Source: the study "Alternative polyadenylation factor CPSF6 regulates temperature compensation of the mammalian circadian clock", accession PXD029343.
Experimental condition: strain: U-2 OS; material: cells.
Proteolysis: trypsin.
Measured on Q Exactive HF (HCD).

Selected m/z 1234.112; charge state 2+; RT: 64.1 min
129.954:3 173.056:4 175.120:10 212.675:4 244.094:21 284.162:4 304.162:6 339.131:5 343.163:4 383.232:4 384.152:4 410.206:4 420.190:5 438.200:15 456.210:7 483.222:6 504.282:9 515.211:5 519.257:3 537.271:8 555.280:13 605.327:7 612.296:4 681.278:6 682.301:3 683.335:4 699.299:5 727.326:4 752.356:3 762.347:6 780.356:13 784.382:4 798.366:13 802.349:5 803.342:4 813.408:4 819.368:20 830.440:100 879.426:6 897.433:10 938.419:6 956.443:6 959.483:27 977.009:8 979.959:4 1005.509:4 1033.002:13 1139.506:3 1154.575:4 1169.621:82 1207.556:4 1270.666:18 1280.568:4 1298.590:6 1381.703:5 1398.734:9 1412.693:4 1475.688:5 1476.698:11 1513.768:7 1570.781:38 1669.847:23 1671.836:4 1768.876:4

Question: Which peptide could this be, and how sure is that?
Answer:
1. DGAVN[Deamidated]GPSVVGDQTPIEPQTSIER, probability 0.98

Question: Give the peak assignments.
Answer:
- b(2), 173.056
- y(1), 175.120
- b(3), 244.094
- int. PSV, 284.162
- y(2), 304.162
- b(4), 343.163
- int. PSVV, 383.232
- int. EPQT, 456.210
- y(4), 504.282
- b(6), 515.211
- int. PSVVGD, 555.280
- y(5), 605.327
- b(8), 699.299
- b(9)-H2O, 780.356
- b(9), 798.366
- y(7)-NH3, 813.408
- y(7), 830.440
- b(10)-H2O, 879.426
- b(10), 897.433
- y(8), 959.483
- y(18)^2, 977.009
- y(19)^2, 1005.509
- y(10), 1169.621
- y(11), 1270.666
- b(14), 1298.590
- y(12)-NH3, 1381.703
- y(12), 1398.734
- y(13), 1513.768
- y(14), 1570.781
- y(15), 1669.847

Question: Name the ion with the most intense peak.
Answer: The ion y(7) gives the peak at m/z 830.440; it corresponds to the last 7 residues (PQTSIER), charge 1+.